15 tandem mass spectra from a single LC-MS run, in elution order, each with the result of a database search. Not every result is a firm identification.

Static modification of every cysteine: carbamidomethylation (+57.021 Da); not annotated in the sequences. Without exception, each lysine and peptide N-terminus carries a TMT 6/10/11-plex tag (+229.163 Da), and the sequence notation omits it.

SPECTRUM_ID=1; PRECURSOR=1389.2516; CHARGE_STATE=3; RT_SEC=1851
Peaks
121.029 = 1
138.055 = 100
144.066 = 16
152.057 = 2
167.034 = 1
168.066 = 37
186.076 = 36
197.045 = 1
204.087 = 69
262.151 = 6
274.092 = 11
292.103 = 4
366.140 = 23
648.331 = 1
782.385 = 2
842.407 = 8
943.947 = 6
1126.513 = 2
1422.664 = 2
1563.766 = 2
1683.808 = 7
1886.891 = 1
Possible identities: {"SCINESAIDSR with an N-glycan of about 2685 Da, composition not settled": "good"}
Matched peaks: y2 262.15; y6 648.33; HexNAc fragment 138.06; HexNAc fragment 144.07; HexNAc-2H2O 168.07; HexNAc-H2O 186.08; HexNAc 204.09; NeuAc-H2O 274.09; NeuAc 292.10; HexHexNAc 366.14; Y1++ 842.41; Y2++ 943.95; Y1 1683.81; Y2 1886.89

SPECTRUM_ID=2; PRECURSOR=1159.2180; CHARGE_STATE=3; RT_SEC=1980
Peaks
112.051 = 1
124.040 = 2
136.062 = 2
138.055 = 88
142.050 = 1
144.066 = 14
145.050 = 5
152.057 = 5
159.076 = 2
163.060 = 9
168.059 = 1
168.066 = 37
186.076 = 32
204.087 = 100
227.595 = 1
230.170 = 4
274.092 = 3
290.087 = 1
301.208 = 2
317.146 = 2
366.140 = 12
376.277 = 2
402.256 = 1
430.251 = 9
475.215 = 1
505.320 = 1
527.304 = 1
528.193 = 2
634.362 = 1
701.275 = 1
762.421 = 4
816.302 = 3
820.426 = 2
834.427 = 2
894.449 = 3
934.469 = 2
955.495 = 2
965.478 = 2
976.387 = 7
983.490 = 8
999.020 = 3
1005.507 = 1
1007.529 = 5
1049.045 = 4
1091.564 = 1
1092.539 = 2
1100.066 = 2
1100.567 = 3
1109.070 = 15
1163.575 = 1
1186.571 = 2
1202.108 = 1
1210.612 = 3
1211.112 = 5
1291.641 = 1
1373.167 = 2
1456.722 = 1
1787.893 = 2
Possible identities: {"AEPPLNASAGDQEEK carrying about 1461 Da of N-glycan of unsettled composition, taking the precursor as the M+1 isotope peak": "good"}
Matched peaks: y1 376.28; y2 505.32; y3 634.36; y4 762.42; y6 934.47; y7 1005.51; y8 1092.54; y9 1163.58; b1 301.21; b2 430.25; b3 527.30; a2 402.26; HexNAc fragment 138.06; HexNAc fragment 144.07; HexNAc-2H2O 168.07; HexNAc-H2O 186.08; HexNAc 204.09; HexHexNAc 366.14; Hex2HexNAc 528.19; Y0++ 1007.53; Y1++ 1109.07; Y2++ 1210.61; Y3++ 1291.64; int AS 159.08; cleaved tag 230.17; Y2++ isotope 1211.11

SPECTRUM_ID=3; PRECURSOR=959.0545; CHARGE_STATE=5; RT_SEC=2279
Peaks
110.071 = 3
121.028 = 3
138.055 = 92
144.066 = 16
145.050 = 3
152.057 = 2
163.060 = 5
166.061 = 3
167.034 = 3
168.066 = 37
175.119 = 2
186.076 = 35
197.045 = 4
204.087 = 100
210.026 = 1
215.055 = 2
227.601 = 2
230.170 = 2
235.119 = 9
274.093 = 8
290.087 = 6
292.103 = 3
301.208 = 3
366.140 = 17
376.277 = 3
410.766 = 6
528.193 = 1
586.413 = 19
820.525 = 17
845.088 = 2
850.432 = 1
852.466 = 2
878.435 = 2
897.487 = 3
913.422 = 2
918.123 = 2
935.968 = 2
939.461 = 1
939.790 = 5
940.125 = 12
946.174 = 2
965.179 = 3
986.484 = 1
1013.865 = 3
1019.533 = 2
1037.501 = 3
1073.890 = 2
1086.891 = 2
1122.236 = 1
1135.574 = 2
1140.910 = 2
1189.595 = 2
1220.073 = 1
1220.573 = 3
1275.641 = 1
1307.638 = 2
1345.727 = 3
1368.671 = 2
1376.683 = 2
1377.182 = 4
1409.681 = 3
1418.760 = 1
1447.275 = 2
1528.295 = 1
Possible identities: {"APEPVEIRENSTDPHPIK with an N-glycan of about 2304 Da, composition not settled": "good"}
Matched peaks: y1 376.28; y3 586.41; y5 820.53; y5++ 410.77; b1 301.21; b6 852.47; HexNAc fragment 138.06; HexNAc fragment 144.07; HexNAc-2H2O 168.07; HexNAc-H2O 186.08; HexNAc 204.09; NeuAc-H2O 274.09; NeuAc 292.10; HexHexNAc 366.14; Hex2HexNAc 528.19; Y1+++ 897.49; Y1+Fuc+++ 946.17; Y2+++ 965.18; Y2+Fuc+++ 1013.87; Y1++ 1345.73; Y1+Fuc++ 1418.76; Y2++ 1447.28; Y3++ 1528.30; int PH 235.12; Imm-H 110.07; cleaved tag 230.17

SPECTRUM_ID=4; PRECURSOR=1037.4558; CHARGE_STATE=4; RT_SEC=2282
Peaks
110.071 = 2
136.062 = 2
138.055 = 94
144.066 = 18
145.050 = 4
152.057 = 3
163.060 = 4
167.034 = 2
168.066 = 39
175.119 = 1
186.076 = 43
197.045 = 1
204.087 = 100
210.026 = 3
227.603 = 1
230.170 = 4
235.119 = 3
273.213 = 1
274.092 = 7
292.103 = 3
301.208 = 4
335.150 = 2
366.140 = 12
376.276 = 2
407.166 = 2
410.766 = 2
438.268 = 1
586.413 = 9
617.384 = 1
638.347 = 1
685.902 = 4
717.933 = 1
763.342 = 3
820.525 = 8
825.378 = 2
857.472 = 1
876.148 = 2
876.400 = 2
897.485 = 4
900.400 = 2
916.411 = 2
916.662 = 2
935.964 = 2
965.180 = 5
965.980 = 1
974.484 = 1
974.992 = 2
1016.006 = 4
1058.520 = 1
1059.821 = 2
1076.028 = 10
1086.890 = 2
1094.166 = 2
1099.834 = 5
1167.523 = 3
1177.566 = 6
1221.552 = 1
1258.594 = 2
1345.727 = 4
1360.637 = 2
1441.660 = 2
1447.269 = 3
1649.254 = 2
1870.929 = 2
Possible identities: {"AHAEAWHLYN[+2198.8095]STYR": "good"}
Protein match: Lactase/phlorizin hydrolase (Lct, F8VPT3) | Taxon: Mus musculus
Matched peaks: y1 175.12; b1 301.21; b2 438.27; b4 638.35; a1 273.21; HexNAc fragment 138.06; HexNAc fragment 144.07; HexNAc-2H2O 168.07; HexNAc-H2O 186.08; HexNAc 204.09; NeuAc-H2O 274.09; NeuAc 292.10; HexHexNAc 366.14; Y0++ 974.48; Y1++ 1076.03; Y2++ 1177.57; Y3++ 1258.59; Imm-H 110.07; cleaved tag 230.17; Y0++ isotope 974.99

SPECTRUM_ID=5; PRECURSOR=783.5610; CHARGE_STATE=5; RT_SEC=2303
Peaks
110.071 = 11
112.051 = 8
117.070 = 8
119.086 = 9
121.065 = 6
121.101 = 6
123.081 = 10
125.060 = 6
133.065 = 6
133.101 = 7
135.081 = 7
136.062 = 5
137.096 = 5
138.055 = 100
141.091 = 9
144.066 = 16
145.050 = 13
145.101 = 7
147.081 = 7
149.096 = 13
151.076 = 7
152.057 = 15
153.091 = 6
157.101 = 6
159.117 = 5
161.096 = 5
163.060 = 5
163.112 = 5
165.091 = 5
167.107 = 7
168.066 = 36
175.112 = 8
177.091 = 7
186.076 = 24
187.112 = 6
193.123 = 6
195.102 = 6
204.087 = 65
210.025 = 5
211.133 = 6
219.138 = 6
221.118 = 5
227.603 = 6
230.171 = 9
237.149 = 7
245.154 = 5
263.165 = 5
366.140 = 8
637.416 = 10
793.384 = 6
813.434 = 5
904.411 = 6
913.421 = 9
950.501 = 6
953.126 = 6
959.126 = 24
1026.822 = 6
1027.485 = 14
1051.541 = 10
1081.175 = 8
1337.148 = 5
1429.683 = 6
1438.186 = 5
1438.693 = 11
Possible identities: {"FTFTSHTPGDHQICLHSNSTR with an N-glycan of about 1241 Da, composition not settled": "good"}
Matched peaks: b5 813.43; b6 950.50; b7 1051.54; b12++ 793.38; HexNAc fragment 138.06; HexNAc fragment 144.07; HexNAc-2H2O 168.07; HexNAc-H2O 186.08; HexNAc 204.09; HexHexNAc 366.14; Y1+++ 959.13; Y2+++ 1026.82; Y1++ 1438.19; Imm-H 110.07; cleaved tag 230.17; Y1++ isotope 1438.69

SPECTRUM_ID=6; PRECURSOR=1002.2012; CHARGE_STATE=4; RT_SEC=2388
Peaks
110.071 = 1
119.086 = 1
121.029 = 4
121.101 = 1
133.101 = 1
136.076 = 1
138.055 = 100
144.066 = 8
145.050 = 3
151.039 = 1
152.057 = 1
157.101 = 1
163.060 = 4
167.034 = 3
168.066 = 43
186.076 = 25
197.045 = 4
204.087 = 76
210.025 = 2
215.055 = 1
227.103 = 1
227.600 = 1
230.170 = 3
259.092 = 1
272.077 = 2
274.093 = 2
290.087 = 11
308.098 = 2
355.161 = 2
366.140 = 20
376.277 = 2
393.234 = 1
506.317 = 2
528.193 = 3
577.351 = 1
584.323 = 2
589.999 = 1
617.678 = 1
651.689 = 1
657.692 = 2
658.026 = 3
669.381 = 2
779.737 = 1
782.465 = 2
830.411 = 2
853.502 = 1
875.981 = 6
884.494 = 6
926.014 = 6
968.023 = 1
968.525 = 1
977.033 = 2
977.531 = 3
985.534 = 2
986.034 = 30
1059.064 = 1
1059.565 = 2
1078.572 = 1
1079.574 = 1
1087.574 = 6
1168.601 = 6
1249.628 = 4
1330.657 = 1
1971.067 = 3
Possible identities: {"YLYLASN[+2237.7827]HSNK": "good"}
Protein match: Amine oxidase [copper-containing] 3 (Aoc3, O70423) | Taxon: Mus musculus
Matched peaks: y1 376.28; y3 577.35; b1 393.23; b2 506.32; b3 669.38; b4 782.47; b5 853.50; HexNAc fragment 138.06; HexNAc fragment 144.07; HexNAc-2H2O 168.07; HexNAc-H2O 186.08; HexNAc 204.09; NeuGc-H2O 290.09; NeuGc 308.10; HexHexNAc 366.14; Hex2HexNAc 528.19; Y0+++ 590.00; Y1+++ 657.69; Y0++ 884.49; Y1++ 986.03; Y1+Fuc++ 1059.06; Y2++ 1087.57; Y3++ 1168.60; Y4++ 1249.63; Y5++ 1330.66; Y1 1971.07; Imm-H 110.07; Imm-Y 136.08; cleaved tag 230.17; Y1+++ isotope 658.03; Y1+Fuc++ isotope 1059.57

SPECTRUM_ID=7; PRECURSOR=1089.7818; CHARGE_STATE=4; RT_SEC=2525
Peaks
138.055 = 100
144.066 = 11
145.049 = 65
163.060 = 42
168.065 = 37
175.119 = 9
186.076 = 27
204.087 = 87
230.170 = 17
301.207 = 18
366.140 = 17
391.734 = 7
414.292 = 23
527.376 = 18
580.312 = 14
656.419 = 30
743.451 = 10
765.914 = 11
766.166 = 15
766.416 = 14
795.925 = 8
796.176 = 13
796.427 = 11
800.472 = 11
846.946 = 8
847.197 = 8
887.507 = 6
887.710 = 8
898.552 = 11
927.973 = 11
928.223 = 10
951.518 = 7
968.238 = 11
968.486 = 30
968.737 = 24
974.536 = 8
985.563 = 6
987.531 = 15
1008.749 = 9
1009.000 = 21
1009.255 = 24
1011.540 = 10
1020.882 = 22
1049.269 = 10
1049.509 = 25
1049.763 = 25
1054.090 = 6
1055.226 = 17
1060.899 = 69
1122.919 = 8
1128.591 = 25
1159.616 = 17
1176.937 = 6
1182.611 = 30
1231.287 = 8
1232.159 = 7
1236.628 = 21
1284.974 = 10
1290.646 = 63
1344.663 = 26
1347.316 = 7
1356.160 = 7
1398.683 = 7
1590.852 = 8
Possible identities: {"AILESGSSNAPWAVKHPEEARN[+1378.4757]R": "good"}
Protein match: Cholinesterase (Bche, Q03311) | Taxon: Mus musculus
Matched peaks: y1 175.12; b1 301.21; b2 414.29; b3 527.38; b4 656.42; b5 743.45; b6 800.47; b7 887.51; b8 974.54; b10 1159.62; b15++ 985.56; b16++ 1054.09; HexNAc fragment 138.06; HexNAc fragment 144.07; HexNAc-2H2O 168.07; HexNAc-H2O 186.08; HexNAc 204.09; HexHexNAc 366.14; Y1++++ 795.93; Y5++++ 968.24; Y1+++ 1060.90; Y2+++ 1128.59; Y3+++ 1182.61; Y4+++ 1236.63; Y5+++ 1290.65; Y1++ 1590.85; cleaved tag 230.17; Y1++++ isotope 796.18; Y1++++ 2nd isotope 796.43; Y5++++ isotope 968.49; Y5++++ 2nd isotope 968.74

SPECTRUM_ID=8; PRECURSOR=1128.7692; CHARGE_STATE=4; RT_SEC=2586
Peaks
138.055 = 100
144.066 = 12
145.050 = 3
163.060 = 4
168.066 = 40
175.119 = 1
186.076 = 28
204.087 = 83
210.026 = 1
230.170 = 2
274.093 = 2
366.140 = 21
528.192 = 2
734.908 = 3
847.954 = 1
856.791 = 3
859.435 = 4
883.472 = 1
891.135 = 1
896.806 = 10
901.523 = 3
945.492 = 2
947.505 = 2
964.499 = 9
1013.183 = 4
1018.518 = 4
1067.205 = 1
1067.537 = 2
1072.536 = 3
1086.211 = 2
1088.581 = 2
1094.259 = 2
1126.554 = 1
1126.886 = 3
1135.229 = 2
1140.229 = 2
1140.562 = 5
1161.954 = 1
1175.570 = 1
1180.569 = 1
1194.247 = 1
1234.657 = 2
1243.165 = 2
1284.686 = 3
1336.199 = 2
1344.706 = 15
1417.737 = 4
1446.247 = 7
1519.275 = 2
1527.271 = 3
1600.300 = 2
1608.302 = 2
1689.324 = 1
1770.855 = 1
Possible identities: not identified

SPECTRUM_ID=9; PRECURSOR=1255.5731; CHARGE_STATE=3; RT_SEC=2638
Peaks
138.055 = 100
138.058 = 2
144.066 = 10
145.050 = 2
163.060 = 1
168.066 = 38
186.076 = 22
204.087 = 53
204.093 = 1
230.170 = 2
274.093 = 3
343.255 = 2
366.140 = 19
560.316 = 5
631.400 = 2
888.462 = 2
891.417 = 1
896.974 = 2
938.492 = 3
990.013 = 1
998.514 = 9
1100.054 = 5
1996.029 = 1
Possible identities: {"IFQANVSEDAAVGSR carrying about 1972 Da of N-glycan of unsettled composition": "good"}
Matched peaks: y6 560.32; y9 891.42; b1 343.26; HexNAc fragment 138.06; HexNAc fragment 144.07; HexNAc-2H2O 168.07; HexNAc-H2O 186.08; HexNAc 204.09; HexHexNAc 366.14; Y0++ 896.97; Y1++ 998.51; Y2++ 1100.05; Y1 1996.03; cleaved tag 230.17

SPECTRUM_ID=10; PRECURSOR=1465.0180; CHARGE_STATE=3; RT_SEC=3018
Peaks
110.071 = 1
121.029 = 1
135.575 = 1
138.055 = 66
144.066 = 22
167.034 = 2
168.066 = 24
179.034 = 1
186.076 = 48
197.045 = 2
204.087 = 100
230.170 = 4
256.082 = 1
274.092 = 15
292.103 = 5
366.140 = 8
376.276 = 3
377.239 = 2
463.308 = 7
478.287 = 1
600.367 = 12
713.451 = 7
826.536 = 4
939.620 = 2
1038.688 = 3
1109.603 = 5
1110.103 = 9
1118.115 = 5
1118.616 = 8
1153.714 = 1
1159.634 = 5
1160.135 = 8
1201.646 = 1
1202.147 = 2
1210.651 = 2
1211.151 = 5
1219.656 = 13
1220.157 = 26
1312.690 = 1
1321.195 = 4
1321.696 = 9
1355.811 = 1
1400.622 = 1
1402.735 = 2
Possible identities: {"FTCNQTTDVIIIHSK carrying about 2158 Da of N-glycan of unsettled composition": "good"}
Matched peaks: y1 376.28; y2 463.31; y3 600.37; y4 713.45; y5 826.54; y6 939.62; y7 1038.69; y8 1153.71; y10 1355.81; b1 377.24; b2 478.29; HexNAc fragment 138.06; HexNAc fragment 144.07; HexNAc-2H2O 168.07; HexNAc-H2O 186.08; HexNAc 204.09; NeuAc-H2O 274.09; NeuAc 292.10; HexHexNAc 366.14; Y0++ 1118.12; Y1++ 1219.66; Y2++ 1321.20; Imm-H 110.07; cleaved tag 230.17; Y0++ isotope 1118.62; Y1++ isotope 1220.16; Y2++ isotope 1321.70

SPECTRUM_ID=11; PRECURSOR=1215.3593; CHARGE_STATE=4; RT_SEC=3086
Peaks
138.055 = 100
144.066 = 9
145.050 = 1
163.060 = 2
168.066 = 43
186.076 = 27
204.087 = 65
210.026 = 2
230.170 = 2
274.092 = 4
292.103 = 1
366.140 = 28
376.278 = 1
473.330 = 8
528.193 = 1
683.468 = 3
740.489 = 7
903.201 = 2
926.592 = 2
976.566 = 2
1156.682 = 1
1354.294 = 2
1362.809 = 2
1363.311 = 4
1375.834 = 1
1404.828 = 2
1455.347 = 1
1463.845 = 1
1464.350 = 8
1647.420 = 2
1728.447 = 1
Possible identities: {"KLHINYNNLTESVGPLPK with an N-glycan of about 2134 Da, composition not settled": "good"}
Matched peaks: y1 376.28; y2 473.33; y4 683.47; y5 740.49; y7 926.59; y9 1156.68; HexNAc fragment 138.06; HexNAc fragment 144.07; HexNAc-2H2O 168.07; HexNAc-H2O 186.08; HexNAc 204.09; HexHexNAc 366.14; Hex2HexNAc 528.19; Y1+++ 976.57; Y0++ 1362.81; Y1++ 1464.35; cleaved tag 230.17; Y0++ isotope 1363.31

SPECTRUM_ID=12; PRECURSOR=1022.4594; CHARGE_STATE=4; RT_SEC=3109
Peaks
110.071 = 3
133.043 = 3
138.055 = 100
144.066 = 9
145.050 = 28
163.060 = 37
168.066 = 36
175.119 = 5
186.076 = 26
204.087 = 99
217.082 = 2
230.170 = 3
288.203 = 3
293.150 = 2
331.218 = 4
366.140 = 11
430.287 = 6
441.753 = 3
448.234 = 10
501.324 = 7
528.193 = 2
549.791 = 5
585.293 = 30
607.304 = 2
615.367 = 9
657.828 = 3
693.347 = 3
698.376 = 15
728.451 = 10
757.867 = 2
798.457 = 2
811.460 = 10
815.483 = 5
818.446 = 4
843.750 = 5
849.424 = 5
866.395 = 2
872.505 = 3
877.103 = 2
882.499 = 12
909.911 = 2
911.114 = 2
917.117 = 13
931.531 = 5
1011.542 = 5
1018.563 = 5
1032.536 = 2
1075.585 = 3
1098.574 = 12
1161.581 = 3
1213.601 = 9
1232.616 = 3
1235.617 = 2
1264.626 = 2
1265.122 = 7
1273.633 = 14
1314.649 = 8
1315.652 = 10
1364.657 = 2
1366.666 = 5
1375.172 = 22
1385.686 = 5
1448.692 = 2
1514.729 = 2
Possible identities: {"TVANLSGCEATDSEALIHCLR, glycosylated (about 1541 Da of glycan, composition uncertain)": "good"}
Matched peaks: y1 175.12; y2 288.20; y3 448.23; y4 585.29; y4++ 293.15; y5 698.38; y6 811.46; y7 882.50; y7++ 441.75; y8 1011.54; y9 1098.57; y9++ 549.79; y10 1213.60; y10++ 607.30; y11 1314.65; y11++ 657.83; y12 1385.69; y12++ 693.35; y13 1514.73; y13++ 757.87; y15++ 866.40; y16++ 909.91; b1 331.22; b2 430.29; b3 501.32; b4 615.37; b5 728.45; b6 815.48; b7 872.51; b8 1032.54; b9 1161.58; b10 1232.62; b12 1448.69; b6-NH3 798.46; b11-H2O 1315.65; HexNAc fragment 138.06; HexNAc fragment 144.07; HexNAc-2H2O 168.07; HexNAc-H2O 186.08; HexNAc 204.09; HexHexNAc 366.14; Hex2HexNAc 528.19; Y0+++ 849.42; Y1+++ 917.12; Y0++ 1273.63; Y1++ 1375.17; int TD 217.08; Imm-H 110.07; Imm-C(cam) 133.04; cleaved tag 230.17

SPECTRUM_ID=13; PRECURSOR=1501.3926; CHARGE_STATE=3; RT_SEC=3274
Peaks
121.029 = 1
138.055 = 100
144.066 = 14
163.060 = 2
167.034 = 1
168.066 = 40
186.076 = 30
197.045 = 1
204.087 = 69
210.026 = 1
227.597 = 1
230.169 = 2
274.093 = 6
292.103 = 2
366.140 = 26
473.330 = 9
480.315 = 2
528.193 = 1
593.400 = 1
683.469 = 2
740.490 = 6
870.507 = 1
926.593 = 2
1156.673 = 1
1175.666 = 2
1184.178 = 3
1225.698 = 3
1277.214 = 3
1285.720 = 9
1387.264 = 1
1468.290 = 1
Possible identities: {"LHINYNNLTESVGPLPK carrying about 2134 Da of N-glycan of unsettled composition, taking the precursor as the M+1 isotope peak": "good"}
Matched peaks: y2 473.33; y4 683.47; y5 740.49; y7 926.59; y9 1156.67; b2 480.32; b3 593.40; b5 870.51; HexNAc fragment 138.06; HexNAc fragment 144.07; HexNAc-2H2O 168.07; HexNAc-H2O 186.08; HexNAc 204.09; HexHexNAc 366.14; Hex2HexNAc 528.19; Y0++ 1184.18; Y1++ 1285.72; Y2++ 1387.26; Y3++ 1468.29; cleaved tag 230.17

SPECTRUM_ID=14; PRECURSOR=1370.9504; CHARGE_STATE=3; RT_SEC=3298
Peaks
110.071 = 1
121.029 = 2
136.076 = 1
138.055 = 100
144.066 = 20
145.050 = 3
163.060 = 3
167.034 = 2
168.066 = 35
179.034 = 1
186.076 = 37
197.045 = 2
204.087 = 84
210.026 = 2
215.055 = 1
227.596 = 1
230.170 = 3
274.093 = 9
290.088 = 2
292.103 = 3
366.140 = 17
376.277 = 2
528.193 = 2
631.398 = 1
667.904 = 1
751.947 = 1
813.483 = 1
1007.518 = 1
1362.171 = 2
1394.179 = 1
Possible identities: unassigned

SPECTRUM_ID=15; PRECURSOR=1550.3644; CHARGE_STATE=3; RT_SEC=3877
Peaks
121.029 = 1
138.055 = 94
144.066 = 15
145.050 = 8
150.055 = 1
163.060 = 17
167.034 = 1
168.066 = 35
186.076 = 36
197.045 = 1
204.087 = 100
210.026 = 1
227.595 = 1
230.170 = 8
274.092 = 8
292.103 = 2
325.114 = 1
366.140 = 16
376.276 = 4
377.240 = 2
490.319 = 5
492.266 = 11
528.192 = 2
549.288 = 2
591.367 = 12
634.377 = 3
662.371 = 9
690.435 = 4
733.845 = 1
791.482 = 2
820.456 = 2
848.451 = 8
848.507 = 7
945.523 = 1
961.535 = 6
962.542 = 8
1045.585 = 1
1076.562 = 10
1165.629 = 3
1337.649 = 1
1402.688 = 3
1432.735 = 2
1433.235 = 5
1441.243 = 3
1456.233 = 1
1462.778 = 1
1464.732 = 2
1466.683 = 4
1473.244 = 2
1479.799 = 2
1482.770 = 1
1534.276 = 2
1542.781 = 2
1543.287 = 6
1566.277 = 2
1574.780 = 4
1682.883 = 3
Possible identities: {"FDGLWIDM[+15.9949]NEPSSFVNGTVTNK, glycosylated (about 1703 Da of glycan, composition uncertain), taking the precursor as the M+1 isotope peak": "good"}
Matched peaks: y1 376.28; y2 490.32; y3 591.37; y4 690.44; y5 791.48; y6 848.51; y7 962.54; y12 1479.80; b1 377.24; b2 492.27; b3 549.29; b4 662.37; b5 848.45; b6 961.54; b7 1076.56; b9 1337.65; b10 1466.68; y7-NH3 945.52; y12-NH3 1462.78; b10-CH4SO 1402.69; a4 634.38; a5 820.46; HexNAc fragment 138.06; HexNAc fragment 144.07; HexNAc-2H2O 168.07; HexNAc-H2O 186.08; HexNAc 204.09; HexHexNAc 366.14; Hex2HexNAc 528.19; Y0++ 1473.24; Y1++ 1574.78; cleaved tag 230.17

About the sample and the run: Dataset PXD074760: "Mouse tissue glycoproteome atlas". Source species: Mus musculus. This study builds a tissue-resolved N-glycoproteome and proteome atlas of adult male and female C57BL/6N mice across 19 tissues to find sex-linked glycosylation differences. For each tissue, digests from five male and five female mice plus a pooled reference were TMT11plex-labelled, then analysed as HILIC-enriched glycopeptide and unenriched peptide fractions. Experimental condition: strain: C57BL/6N; material: small intestine; extract: glycopeptide enriched (ZIC-HILIC); sex: 5 male and 5 female mice plus pooled reference in one TMT set. Enzymatic digestion was performed using trypsin. The peptide ions were fragmented by HCD; the mass spectrometer was Orbitrap Exploris 240.